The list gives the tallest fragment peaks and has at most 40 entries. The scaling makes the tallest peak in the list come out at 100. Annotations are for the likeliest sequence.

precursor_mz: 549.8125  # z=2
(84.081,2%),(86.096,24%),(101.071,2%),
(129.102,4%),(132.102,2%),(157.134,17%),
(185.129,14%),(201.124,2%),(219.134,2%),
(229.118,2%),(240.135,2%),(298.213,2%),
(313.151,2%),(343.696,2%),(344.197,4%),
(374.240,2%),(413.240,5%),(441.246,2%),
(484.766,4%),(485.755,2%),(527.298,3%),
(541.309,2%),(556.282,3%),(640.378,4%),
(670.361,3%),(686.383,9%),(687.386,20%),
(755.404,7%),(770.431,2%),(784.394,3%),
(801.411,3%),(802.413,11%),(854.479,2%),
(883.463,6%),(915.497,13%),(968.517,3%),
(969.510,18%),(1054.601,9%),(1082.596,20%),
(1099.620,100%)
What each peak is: immonium K-NH3 (84.081) | immonium L/I (86.096) | immonium Q (101.071) | y1 (132.102) | a2 (157.134) | b2 (185.129) | y2-NH3 (229.118) | b3 (298.213) | internal PSQ (313.151) | y6++ (343.696) | y3 (374.240) | b4 (413.240) | internal PSQK (441.246) | y6 (686.383) | y7 (801.411)
Candidate: ALLDPSQKNL, probability 99%
PTMs: none
Formula: C48H83N13O16
Mass error: +2.2 ppm
Backbone bonds with an ion: 5 of 9

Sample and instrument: organism=Homo sapiens. The sample: run type: fraction series; strain: SK-N-MC expressing HLA-A*02:01; material: cells; health: Ewing sarcoma; treatment: untreated; extract: HLA class I peptides (bb7.2 immunoprecipitation); fraction: 8. Protease treatment was omitted before the peptides were measured. Measured on Orbitrap Fusion.